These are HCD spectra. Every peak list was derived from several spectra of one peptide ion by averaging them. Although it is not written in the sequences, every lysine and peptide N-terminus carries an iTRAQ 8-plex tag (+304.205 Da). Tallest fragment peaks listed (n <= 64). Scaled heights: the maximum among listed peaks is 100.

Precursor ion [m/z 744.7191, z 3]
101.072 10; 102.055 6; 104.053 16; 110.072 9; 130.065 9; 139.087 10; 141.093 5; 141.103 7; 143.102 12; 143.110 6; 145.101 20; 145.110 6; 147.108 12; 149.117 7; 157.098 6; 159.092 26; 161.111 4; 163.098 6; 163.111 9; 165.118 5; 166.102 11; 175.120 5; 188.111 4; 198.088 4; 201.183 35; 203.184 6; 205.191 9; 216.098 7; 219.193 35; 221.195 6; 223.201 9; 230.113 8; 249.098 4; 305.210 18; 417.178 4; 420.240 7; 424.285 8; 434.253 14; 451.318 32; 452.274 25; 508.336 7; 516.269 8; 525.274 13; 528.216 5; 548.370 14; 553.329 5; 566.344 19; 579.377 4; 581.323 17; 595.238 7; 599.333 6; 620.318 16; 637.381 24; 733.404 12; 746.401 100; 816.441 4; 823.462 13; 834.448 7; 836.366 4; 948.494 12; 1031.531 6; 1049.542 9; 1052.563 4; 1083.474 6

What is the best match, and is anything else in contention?
1) EGELTNTMTQWADK [confident, 99%]

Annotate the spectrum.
{"y1": 451.318, "y2": 566.344, "y3": 637.381, "y4": 823.462, "y6": 1052.563, "b1": 434.253, "b3": 620.318, "b4": 733.404, "b5": 834.448, "b6": 948.494, "b7": 1049.542, "b5-H2O": 816.441, "b7-H2O": 1031.531, "immonium Q": 101.072, "immonium E": 102.055, "immonium M": 104.053, "immonium W": 159.092, "cleaved tag": 305.210}

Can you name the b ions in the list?
b1, b3, b4, b5, b6 and b7.

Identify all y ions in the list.
y1, y2, y3, y4 and y6.